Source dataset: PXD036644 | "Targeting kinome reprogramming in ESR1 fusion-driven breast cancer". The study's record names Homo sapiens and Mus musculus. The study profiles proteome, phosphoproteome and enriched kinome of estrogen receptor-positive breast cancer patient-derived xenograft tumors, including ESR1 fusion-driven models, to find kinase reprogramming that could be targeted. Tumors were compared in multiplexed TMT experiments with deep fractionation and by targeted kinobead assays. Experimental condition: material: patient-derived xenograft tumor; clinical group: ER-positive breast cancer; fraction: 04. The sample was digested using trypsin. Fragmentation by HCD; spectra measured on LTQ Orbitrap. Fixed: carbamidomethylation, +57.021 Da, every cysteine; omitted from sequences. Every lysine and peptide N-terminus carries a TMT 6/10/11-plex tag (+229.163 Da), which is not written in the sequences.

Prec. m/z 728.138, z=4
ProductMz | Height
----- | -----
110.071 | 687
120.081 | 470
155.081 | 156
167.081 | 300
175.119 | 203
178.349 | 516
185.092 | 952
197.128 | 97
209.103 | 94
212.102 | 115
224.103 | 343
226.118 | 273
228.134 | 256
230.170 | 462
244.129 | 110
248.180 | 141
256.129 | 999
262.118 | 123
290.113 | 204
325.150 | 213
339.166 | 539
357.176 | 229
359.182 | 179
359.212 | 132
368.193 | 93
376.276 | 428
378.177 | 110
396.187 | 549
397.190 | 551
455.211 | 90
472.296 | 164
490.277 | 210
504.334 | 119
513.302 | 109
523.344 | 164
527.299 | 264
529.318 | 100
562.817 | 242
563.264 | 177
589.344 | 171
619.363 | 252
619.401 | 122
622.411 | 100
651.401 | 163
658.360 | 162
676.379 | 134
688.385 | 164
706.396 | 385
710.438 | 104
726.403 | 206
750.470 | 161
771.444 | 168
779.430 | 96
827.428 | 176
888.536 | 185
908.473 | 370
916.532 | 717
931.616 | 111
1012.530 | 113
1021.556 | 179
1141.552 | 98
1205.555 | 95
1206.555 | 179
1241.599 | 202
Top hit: ELFSPLHALNFGIGGDGTQHVLW[+15.9949]R, 75%; something else, 25%
Observed mass: 2908.523 Da
Annotation: 110.071 [Imm-H], 120.081 [Imm-F], 175.119 [y1], 228.134 [int. GIG], 230.170 [whole tag], 359.182 [y2-H2O], 359.212 [b1], 472.296 [b2], 490.277 [y3], 527.299 [b7++], 562.817 [b8++], 589.344 [y4], 619.363 [b3], 676.379 [b10++], 688.385 [b4-H2O], 706.396 [b4], 726.403 [y5], 888.536 [a6], 916.532 [b6], 1012.530 [y8], 1241.599 [y11]